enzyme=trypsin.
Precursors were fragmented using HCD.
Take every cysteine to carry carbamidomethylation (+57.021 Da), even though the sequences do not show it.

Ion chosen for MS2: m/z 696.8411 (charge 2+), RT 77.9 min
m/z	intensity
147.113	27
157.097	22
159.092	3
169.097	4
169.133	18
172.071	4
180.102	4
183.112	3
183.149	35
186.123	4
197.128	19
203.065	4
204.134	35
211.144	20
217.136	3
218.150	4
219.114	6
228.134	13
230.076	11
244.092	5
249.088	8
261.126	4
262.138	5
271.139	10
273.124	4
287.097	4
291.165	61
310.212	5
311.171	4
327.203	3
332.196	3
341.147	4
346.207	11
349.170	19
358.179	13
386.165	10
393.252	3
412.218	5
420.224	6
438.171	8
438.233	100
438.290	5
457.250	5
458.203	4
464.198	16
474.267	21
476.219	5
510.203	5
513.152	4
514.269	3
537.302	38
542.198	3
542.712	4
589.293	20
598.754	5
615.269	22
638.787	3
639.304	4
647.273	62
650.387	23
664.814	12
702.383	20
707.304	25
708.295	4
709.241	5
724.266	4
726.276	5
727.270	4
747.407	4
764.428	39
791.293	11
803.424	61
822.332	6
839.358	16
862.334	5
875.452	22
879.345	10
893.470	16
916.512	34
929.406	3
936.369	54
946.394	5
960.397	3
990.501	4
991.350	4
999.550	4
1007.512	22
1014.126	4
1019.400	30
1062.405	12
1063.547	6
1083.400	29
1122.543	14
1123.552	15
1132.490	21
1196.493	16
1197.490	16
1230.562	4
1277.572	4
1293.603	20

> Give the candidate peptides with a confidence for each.
VGNDNENLVFSGK
Conf.: 99%

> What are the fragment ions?
438.233 = y4 | 291.165 = y3 | 764.428 = y7 | 537.302 = y5 | 204.134 = y2 | 147.113 = y1 | 650.387 = y6 | 1007.512 = y9 | 875.452 = y8-H2O | 157.097 = b2 | 474.267 = internal-NLVF | 1293.603 = y12 | 839.358 = b8-NH3 | 893.470 = y8 | 1123.552 = y10 13C | 1122.543 = y10 | 386.165 = b4 | 271.139 = b3 | 420.224 = y4-H2O | 287.097 = internal-GND | 186.123 = y2-H2O | 747.407 = y7-NH3 | 327.203 = internal-NLV | 638.787 = y12-NH3²⁺

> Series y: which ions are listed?
y1, y2, y3, y4, y5, y6, y7, y8, y9, y10 and y12.

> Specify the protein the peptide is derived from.
DUF3108 domain-containing protein (B9G79_11335, A0A1Z3N9I6, Bdellovibrio bacteriovorus), residues 315 to 327.